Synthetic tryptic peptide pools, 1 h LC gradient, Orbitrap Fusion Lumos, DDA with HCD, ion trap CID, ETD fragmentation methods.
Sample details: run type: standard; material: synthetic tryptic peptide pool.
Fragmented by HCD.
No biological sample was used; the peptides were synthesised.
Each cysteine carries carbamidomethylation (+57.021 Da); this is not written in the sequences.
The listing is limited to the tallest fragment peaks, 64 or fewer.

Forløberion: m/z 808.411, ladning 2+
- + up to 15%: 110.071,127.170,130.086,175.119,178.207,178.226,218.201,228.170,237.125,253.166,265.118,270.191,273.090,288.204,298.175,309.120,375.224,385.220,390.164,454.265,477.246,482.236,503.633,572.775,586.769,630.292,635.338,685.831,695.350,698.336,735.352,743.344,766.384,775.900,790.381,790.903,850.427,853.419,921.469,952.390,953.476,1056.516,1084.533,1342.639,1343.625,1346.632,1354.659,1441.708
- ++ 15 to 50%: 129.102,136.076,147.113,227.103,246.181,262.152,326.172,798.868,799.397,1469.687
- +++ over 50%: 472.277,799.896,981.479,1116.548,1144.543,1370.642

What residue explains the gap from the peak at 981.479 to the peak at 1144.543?
The residue matching the gap of 163.064 is tyrosine (Y), residue mass 163.063.

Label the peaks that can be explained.
147.113 is y1+ +K | 246.181 is y2+ +V | 375.224 is y3+ +E | 472.277 is y4+ +P | 635.338 is y5+ +Y | 850.427 is y7+ +SQ | 921.469 is y8+ +A | 1084.533 is y9+ +Y | 1346.632 is y11+ +DF | 270.191 is b2+ +LR | 385.220 is b3+ +D | 695.350 is b5+ +FY | 766.384 is b6+ +A | 853.419 is b7+ +S | 981.479 is b8+ +Q | 1144.543 is b9+ +Y | 572.775 is b9++ | 1370.642 is b11+ +PE | 685.831 is b11++ | 1469.687 is b12+ +V | 735.352 is b12++ | 129.102 is y1-H2O+ | 130.086 is y1-NH3+ | 228.170 is y2-H2O+ | 454.265 is y4-H2O+ | 743.344 is y12-NH3++ | 253.166 is b2-NH3+ | 482.236 is b8-H2O++ | 953.476 is a8+ | 1116.548 is a9+ | 1342.639 is a11+ | 1441.708 is a12+ | 799.397 is parent-H2O++ | 799.896 is parent-NH3++ | 227.103 is internal PE | 326.172 is internal PEV | 390.164 is internal YPE | 136.076 is immonium Y | 1343.625 is a11+ isotope

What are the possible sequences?
1) LRDFYASQYPEVK (very high, 99%)

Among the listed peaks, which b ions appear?
b2, b3, b5, b6, b7, b8, b9, b11 and b12.

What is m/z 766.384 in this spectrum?
m/z 766.384 = b6+; the first 6 residues (LRDFYA), charge 1+.

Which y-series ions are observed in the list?
y1, y2, y3, y4, y5, y7, y8, y9 and y11.